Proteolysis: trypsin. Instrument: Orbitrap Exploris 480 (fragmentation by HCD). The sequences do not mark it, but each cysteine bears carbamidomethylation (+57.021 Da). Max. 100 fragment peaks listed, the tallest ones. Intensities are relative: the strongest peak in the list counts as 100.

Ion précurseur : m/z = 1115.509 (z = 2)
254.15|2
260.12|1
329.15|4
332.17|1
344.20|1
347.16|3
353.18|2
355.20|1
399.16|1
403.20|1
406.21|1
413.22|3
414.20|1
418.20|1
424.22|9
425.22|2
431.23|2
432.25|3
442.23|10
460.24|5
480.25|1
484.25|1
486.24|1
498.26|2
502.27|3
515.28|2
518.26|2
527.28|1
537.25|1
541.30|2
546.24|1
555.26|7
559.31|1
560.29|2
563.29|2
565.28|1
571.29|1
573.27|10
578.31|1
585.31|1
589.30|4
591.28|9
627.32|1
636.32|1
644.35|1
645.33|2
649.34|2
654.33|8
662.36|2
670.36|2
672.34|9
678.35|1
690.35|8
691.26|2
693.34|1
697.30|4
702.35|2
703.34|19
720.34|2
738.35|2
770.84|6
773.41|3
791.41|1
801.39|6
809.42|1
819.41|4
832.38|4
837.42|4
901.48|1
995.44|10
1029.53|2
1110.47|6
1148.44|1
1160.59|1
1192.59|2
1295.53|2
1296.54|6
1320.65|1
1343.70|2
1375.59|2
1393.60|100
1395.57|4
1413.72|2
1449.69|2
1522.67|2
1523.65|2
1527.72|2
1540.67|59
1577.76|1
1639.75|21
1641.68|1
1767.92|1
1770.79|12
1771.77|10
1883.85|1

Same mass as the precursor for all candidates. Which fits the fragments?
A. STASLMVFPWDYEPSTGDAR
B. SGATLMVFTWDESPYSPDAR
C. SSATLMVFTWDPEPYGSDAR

Answer: A
Matched b and y ion counts: 19 for A, 1 for B and 12 for C.

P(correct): 0.99
Peak identities:
1393.60	y12
1540.67	y13
1639.75	y14
703.34	y7
1770.79	y15
442.23	b5-H2O
573.27	b6-H2O
995.44	y9
591.28	b6
672.34	b7-H2O
690.35	b7
1296.54	y11
770.84	y13^2
1110.47	y10
460.24	b5
697.30	y12^2
329.15	b4-H2O
819.41	b8-H2O
832.38	y8
837.42	b8
347.16	b4
432.25	a5
662.36	a7
1522.67	y13-H2O
563.29	a6
1375.59	y12-H2O
431.23	int SLMV
1523.65	y13-NH3
1883.85	y16
260.12	b3
399.16	int PWD
809.42	a8
332.17	int SLM
344.20	int LMV
418.20	y4